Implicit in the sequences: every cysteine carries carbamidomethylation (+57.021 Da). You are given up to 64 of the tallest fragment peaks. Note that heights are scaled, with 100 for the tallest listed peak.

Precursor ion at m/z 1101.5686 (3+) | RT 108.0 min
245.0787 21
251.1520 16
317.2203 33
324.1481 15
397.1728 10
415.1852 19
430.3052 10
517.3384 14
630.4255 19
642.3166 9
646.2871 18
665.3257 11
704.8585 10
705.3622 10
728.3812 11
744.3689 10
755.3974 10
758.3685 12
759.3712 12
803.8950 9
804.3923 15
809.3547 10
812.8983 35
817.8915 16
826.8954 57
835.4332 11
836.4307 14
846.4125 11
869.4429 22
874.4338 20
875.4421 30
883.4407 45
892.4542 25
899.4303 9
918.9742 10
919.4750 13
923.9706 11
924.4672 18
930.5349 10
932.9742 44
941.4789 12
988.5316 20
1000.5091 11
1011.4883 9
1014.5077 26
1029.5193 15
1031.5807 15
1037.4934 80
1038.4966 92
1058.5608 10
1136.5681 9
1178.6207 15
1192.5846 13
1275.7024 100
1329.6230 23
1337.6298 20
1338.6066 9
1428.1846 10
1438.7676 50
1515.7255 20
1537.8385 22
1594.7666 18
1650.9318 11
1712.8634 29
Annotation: 317.2203 [y3 +VAK] | 430.3052 [y4 +I] | 517.3384 [y5 +S] | 630.4255 [y6 +L] | 930.5349 [y9 +AND] | 1031.5807 [y10 +T] | 1275.7024 [y12 +PF] | 1438.7676 [y13 +Y] | 1537.8385 [y14 +V] | 1650.9318 [y15 +L] | 1058.5608 [y27(3+)] | 245.0787 [b2 +ED] | 415.1852 [b4 +IG] | 642.3166 [b6 +IN] | 755.3974 [b7 +L] | 892.4542 [b8 +H] | 1029.5193 [b9 +H] | 1192.5846 [b10 +Y] | 665.3257 [b11(2+) +H] | 1515.7255 [b12 +W] | 758.3685 [b12(2+)] | 826.8954 [b13(2+) +H] | 883.4407 [b14(2+) +L] | 932.9742 [b15(2+) +V] | 1014.5077 [b16(2+) +Y] | 1136.5681 [b18(2+) +PF] | 397.1728 [b4-H2O] | 817.8915 [b13-H2O(2+)] | 923.9706 [b15-H2O(2+)] | 924.4672 [b15-NH3(2+)] | 251.1520 [internal-LH] | 324.1481 [internal-HW] | 646.2871 [internal-PFTAND]
Proposed peptide: EDIGINLHHYHWHLVYPFTANDLSIVAK
Confidence in the match: firm, 98%
Runners-up: n/a
Mods: none
Calculated monoisotopic mass: 3301.6673 Da
Mass error: +5.1 ppm
Bonds covered: 20 of 27
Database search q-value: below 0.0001
Measured neutral mass: 3301.684 Da

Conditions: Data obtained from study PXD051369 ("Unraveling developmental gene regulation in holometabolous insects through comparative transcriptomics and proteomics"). Material from Bombyx mori was analysed. Experimental condition: material: whole animal; time: egg, freshly laid (white); stage: egg. The sample was digested using trypsin. Mass spectrometer: Orbitrap Exploris 480. Fragmentation method: HCD.